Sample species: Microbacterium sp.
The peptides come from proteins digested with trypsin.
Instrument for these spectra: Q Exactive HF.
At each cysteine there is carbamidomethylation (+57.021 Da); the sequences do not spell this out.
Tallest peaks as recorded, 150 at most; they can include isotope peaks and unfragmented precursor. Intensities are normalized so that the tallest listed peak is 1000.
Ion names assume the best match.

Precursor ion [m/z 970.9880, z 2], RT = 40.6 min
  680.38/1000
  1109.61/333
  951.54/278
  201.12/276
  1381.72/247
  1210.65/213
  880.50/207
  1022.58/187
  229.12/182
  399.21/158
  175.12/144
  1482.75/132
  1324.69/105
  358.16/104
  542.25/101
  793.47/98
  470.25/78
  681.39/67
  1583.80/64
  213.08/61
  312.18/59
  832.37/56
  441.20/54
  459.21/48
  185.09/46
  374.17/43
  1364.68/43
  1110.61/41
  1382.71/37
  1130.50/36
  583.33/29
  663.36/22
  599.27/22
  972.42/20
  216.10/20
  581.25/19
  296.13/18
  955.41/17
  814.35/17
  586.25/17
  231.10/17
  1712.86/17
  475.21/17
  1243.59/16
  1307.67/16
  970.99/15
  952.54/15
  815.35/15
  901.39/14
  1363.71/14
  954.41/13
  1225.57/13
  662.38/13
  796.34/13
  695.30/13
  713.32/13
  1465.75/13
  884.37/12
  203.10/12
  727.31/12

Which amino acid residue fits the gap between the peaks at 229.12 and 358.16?
Measured gap 129.04 versus residue mass 129.04: a match to glutamate (E).

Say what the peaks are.
680.38 y6
1109.61 y11
951.54 y9
201.12 a2
1381.72 y14
1210.65 y12
880.50 y8
1022.58 y10
229.12 b2
399.21 y3
175.12 y1
1482.75 y15
1324.69 y13
358.16 b3
542.25 b5-H2O
793.47 y7
470.25 y4
681.39 y6+i
1583.80 y16
213.08 int ET-H2O
312.18 y2
832.37 b8
441.20 b4-H2O
459.21 b4
185.09 int TT-H2O
374.17 int TTGN
1364.68 y14-NH3
1110.61 y11+i
1382.71 y14+i
1130.50 b12-H2O
583.33 y5
663.36 y6-NH3
599.27 b6-H2O
216.10 int NT
814.35 b8-H2O
231.10 int ET
1712.86 y17
1243.59 b13-H2O
1307.67 y13-NH3
970.99 p²⁺
952.54 y9+i
901.39 b9-H2O
1363.71 y14-H2O
713.32 b7-H2O
1465.75 y15-NH3
203.10 int TT

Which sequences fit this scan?
DIETTGNTSAASIPLASHR (very strong)

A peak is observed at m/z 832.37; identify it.
m/z 832.37 is labelled b8, which refers to the first 8 residues (DIETTGNT), charge 1+.

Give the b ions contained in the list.
b2, b3, b4 and b8.